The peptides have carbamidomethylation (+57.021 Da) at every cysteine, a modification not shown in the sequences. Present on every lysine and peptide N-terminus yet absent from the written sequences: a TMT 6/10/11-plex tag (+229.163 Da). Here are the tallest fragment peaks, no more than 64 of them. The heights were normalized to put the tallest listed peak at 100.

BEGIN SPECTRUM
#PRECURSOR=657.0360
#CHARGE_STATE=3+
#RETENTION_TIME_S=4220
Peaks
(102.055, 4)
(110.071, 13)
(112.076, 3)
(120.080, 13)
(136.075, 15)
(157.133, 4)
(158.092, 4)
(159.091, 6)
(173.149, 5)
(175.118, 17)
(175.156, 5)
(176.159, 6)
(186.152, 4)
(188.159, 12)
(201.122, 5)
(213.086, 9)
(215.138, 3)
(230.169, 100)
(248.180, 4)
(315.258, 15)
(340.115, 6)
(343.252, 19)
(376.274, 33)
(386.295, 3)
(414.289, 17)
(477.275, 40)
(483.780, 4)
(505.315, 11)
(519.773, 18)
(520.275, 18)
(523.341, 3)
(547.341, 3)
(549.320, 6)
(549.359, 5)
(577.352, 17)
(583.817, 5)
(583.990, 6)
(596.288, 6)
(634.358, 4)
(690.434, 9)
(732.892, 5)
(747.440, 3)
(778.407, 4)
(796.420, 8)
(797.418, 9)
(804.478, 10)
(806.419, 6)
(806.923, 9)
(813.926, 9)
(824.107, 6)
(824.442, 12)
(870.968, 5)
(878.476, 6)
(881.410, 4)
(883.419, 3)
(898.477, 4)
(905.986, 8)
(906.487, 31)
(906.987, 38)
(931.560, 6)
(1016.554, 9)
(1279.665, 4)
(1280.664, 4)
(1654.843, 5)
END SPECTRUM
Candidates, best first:
#1 LAYINPDLALEEK and a sodium ion in place of a proton (+21.982 Da), position not fixed by the fragments (90%)
Taxon: Mus musculus; Observed mass: 1968.086 Da
Peak identities: 102.055 [immonium E], 136.075 [immonium Y], 230.169 [cleaved tag], 315.258 [a1], 343.252 [b1], 376.274 [y1], 386.295 [a2], 414.289 [b2], 505.315 [y2], 549.359 [a3], 577.352 [b3], 634.358 [y3], 690.434 [b4], 747.440 [y4], 778.407 [y11++], 804.478 [b5], 813.926 [y12++], 931.560 [y6], 1279.665 [y9], 1280.664 [y9 isotope]

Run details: The sample was taken from Mus musculus. Experimental condition: material: CD4+ T cell blasts; extract: streptavidin affinity purification; mixed: p110δ-AviTag vs control pull-down, unstimulated vs TCR-stimulated. enzyme=trypsin. Run on Q Exactive Plus, fragmented with HCD.